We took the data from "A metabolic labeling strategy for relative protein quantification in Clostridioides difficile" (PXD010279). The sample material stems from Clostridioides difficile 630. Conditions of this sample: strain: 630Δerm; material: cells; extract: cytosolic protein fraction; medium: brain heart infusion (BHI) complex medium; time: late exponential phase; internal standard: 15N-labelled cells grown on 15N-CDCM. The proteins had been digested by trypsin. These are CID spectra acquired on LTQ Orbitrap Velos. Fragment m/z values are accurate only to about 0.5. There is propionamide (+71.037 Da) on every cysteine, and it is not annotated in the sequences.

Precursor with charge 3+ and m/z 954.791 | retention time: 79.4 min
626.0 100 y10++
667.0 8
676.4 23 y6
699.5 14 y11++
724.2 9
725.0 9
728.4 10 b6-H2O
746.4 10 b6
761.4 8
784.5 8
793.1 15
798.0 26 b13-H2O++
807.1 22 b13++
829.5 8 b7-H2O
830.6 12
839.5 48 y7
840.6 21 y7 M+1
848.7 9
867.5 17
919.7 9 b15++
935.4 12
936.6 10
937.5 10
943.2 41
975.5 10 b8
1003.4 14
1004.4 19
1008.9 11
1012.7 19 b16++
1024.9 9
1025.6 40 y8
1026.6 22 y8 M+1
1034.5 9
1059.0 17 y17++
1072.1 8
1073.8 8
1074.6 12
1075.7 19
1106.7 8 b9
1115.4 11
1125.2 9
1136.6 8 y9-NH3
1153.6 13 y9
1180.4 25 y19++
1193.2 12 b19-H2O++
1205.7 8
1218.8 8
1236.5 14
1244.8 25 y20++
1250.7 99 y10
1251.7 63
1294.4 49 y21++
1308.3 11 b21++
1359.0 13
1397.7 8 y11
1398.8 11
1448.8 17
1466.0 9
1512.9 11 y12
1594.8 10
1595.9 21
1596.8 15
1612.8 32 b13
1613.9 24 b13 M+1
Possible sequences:
- QFVEEITKMEDDFPQWYTDVITK (confident)
Modifications: none
Theoretical neutral mass: 2861.3470 Da
Matched intensity: 60%
Bonds covered: 14 of 22
From protein: Proline--tRNA ligase 2 (proS2, Q18CD7)
Position in protein: 7-29
Taxon: Clostridioides difficile
Observed mass: 2861.351 Da